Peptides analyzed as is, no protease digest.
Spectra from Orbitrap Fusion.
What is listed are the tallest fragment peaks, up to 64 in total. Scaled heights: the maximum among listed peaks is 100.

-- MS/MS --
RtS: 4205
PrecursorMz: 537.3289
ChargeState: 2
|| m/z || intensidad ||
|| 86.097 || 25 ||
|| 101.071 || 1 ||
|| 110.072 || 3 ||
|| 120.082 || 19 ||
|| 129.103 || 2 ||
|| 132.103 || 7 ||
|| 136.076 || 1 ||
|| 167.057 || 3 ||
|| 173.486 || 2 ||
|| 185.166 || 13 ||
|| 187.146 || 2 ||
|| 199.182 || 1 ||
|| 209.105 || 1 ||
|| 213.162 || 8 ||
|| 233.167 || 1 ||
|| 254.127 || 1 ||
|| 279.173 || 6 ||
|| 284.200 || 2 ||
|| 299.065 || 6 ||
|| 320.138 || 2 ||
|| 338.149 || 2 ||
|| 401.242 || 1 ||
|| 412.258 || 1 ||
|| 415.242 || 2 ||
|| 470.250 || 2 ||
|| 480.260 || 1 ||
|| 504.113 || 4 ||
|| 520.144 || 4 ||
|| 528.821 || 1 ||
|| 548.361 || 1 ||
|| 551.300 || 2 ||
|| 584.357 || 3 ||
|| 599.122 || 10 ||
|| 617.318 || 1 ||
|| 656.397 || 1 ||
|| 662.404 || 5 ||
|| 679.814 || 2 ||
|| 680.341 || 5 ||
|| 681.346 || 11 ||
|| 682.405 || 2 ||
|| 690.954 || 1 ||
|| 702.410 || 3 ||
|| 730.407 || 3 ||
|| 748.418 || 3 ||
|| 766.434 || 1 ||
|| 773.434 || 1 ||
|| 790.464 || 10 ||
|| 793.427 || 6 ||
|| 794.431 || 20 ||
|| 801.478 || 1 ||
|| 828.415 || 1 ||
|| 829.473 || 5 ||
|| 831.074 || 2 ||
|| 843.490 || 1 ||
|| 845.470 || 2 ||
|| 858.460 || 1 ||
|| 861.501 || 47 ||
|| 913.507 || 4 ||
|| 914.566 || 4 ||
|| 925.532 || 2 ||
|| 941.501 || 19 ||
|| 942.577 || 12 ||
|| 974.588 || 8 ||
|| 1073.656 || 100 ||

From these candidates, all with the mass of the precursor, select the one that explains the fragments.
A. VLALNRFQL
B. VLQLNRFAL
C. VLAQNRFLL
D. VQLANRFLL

Choose C, VLAQNRFLL.

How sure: 99%
Assignments: L/I immonium at 86.097, Q immonium at 101.071, F immonium at 120.082, y1 at 132.103, a2 at 185.166, b2 at 213.162, b3 at 284.200, b4 at 412.258, b7(2+) at 415.242, internal AQNR at 470.250, precursor-17(2+) at 528.821, y4 at 548.361, y5 at 662.404, b6 at 682.405, y6-17 at 773.434, y6 at 790.464, a7 at 801.478, b7 at 829.473, y7 at 861.501, b8-17 at 925.532, y8 at 974.588, precursor at 1073.656
Probably co-isolated: TLQHAEIFL, 2+, precursor 536.30. Ions: y2 at 279.173, b4 at 480.260, b5 at 551.300, b6 at 680.341, b7 at 793.427